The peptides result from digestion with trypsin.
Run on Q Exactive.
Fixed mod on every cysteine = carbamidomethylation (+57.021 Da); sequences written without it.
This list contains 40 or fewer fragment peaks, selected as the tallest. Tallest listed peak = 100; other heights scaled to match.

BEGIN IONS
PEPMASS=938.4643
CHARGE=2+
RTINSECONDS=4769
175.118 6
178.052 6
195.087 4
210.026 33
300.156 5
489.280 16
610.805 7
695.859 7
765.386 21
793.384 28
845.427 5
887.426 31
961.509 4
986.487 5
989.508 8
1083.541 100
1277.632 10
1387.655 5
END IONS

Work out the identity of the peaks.
mz,ion
175.118,y1 +R
489.280,y4 +QSV
887.426,y8
986.487,y9 +V
1083.541,y10 +P
610.805,y11(2+) +H
1277.632,y12 +G
695.859,y13(2+) +L
845.427,y16(2+) +LAD
300.156,b3 +ADL
793.384,b8
989.508,b10 +PV
1387.655,b14
765.386,a8
961.509,a10
195.087,int GH

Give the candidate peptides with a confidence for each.
ADLADLGHPVPEGDQSVR - 99%

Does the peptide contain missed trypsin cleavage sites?
Missed sites: 0.

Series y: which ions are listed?
y1, y4, y8, y9, y10, y11, y12, y13 and y16.

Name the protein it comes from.
Heme oxygenase PigA (pigA, G3XCZ8), residues 86 to 103.

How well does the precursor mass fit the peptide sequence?
The calculated m/z equals 938.4634; accordingly, the error equals +1.0 ppm.